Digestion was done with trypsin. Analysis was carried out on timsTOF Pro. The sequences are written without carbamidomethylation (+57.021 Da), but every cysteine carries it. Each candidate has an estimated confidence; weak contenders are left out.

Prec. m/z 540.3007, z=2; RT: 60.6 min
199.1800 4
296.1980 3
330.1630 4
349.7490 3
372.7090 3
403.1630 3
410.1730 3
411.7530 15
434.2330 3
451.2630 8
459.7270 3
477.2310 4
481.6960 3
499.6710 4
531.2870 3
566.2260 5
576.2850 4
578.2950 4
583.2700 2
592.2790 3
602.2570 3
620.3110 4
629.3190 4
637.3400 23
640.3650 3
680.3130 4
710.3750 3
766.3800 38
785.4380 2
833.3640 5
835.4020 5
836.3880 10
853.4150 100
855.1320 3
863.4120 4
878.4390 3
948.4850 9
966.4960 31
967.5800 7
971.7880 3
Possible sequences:
#1 LLSEWYIR [0.75]
#2 LLSEWYLR [0.20]
I/L variants: identical fragment masses.
Measured neutral mass: 1078.587 Da
Explained peaks, assuming the first:
199.1800  a2
296.1980  b3-H2O
330.1630  int(LSE)
434.2330  y3-NH3
451.2630  y3
531.2870  precursor-H2O^2
620.3110  y4-NH3
629.3190  b5
637.3400  y4
766.3800  y5
835.4020  y6-H2O
836.3880  y6-NH3
853.4150  y6
948.4850  y7-H2O
966.4960  y7